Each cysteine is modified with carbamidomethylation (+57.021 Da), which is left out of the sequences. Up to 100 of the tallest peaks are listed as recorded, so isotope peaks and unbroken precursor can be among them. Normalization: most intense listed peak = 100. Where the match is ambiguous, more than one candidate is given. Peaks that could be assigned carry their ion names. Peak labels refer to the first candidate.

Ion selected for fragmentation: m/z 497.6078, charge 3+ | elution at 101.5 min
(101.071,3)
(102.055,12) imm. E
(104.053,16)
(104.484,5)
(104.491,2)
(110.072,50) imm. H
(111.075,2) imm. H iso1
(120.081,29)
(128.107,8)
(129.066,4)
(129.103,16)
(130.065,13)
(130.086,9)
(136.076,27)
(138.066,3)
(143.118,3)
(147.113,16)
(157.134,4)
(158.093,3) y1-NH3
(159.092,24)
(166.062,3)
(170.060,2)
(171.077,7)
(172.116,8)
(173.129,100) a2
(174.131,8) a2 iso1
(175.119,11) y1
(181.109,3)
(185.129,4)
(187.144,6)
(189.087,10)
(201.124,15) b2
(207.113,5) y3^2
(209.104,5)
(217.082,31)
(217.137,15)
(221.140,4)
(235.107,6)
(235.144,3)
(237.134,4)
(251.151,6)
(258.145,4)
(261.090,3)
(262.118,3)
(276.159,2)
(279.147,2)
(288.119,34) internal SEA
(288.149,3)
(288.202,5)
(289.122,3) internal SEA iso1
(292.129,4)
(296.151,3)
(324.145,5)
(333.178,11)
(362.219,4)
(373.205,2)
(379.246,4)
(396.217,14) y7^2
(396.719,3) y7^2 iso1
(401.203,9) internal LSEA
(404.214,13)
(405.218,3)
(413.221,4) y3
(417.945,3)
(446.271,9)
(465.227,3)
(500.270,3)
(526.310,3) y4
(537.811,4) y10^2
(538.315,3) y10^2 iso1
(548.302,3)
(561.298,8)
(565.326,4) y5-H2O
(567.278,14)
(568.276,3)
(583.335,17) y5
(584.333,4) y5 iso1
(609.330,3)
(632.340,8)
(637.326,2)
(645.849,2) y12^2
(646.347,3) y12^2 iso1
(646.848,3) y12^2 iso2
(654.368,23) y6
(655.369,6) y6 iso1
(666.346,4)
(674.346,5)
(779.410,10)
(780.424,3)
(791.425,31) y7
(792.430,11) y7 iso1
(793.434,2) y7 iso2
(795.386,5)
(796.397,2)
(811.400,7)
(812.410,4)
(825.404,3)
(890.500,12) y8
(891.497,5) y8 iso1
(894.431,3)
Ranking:
  SLSEALVHAGIHTR - confident, 99%
Formula: C64H107N21O20
Calculated monoisotopic mass: 1489.8001 Da
Error: +1.0 ppm
Explained intensity: 46%
Bond coverage: 9 of 13
Protein: CTP synthase (pyrG, Q7WD72)
Protein positions: 311-324
Organism: Bordetella bronchiseptica
Probable second peptide in the scan: KIHWMEVYAGEK/3 at m/z 497.59, with 147.113 y1, 333.178 y3, 379.246 b3, 404.214 y4, 567.278 y5, 666.346 y6, 795.386 y7, 825.404 b6

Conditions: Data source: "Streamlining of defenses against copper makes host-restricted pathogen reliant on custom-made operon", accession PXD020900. The analysed material came from Bordetella bronchiseptica. Sample details: material: cells; medium: Stainer-Scholte medium. Proteolytic enzyme: trypsin. Acquired on Q Exactive.